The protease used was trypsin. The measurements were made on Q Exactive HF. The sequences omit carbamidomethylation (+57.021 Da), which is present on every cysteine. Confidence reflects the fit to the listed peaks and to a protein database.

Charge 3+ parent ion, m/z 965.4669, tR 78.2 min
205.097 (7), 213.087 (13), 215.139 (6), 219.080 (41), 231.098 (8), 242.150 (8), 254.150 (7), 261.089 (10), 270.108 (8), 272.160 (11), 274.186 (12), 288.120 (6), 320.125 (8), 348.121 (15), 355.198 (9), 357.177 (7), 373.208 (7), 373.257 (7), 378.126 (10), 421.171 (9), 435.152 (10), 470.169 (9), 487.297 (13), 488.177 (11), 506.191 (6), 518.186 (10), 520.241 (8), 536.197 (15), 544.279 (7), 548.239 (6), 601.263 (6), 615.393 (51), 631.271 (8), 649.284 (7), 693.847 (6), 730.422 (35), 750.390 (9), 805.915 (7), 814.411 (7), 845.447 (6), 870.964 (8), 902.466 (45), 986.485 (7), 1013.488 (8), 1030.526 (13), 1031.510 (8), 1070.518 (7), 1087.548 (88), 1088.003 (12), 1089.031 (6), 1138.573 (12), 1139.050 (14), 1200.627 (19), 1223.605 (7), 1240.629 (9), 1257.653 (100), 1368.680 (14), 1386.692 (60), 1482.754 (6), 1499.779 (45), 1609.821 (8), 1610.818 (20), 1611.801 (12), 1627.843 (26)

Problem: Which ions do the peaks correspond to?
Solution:
| m/z | ion |
|---|---|
| 274.19 | y(2) +VR |
| 373.26 | y(3) +V |
| 487.30 | y(4) +N |
| 615.39 | y(5) +K |
| 730.42 | y(6) +D |
| 845.45 | y(7) +D |
| 902.47 | y(8) +G |
| 1030.53 | y(9) +Q |
| 1087.55 | y(10) +G |
| 544.28 | y(10)(2+) |
| 1200.63 | y(11) +I |
| 1257.65 | y(12) +G |
| 1386.69 | y(13) +E |
| 693.85 | y(13)(2+) |
| 1499.78 | y(14) +L |
| 750.39 | y(14)(2+) |
| 1627.84 | y(15) +Q |
| 870.96 | y(16)(2+) +I |
| 1138.57 | y(21)(2+) |
| 1223.61 | y(23)(2+) +GL |
| 219.08 | b(2) +SM |
| 348.12 | b(3) +E |
| 506.19 | b(5) +TG |
| 1013.49 | y(9)-NH3 |
| 1070.52 | y(10)-NH3 |
| 1240.63 | y(12)-NH3 |
| 1368.68 | y(13)-H2O |
| 1482.75 | y(14)-NH3 |
| 1609.82 | y(15)-H2O |
| 1610.82 | y(15)-NH3 |
| 805.92 | y(15)-NH3(2+) |
| 488.18 | b(5)-H2O |
| 601.26 | b(6)-H2O |
| 320.13 | a(3) |
| 205.10 | internal GF |
| 213.09 | internal ET-H2O |
| 215.14 | internal LT |
| 231.10 | internal ET |
| 242.15 | internal IQ |
| 254.15 | internal TGL-H2O |
| 261.09 | internal ME |
| 270.11 | internal ETG-H2O |
| 272.16 | internal TGL |
| 288.12 | internal ETG |
| 357.18 | internal DIQ |
| 373.21 | internal TGLT |
| 378.13 | internal FDD |
| 421.17 | internal TGFD |
| 435.15 | internal GFDD |

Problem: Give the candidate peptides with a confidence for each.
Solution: SMETGLTGFDDIQLEGIGQGDDKNVVR (prob. 99%)

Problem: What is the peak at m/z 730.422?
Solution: m/z 730.422 is due to y(6), that is, the last 6 residues (DKNVVR), charge 1+.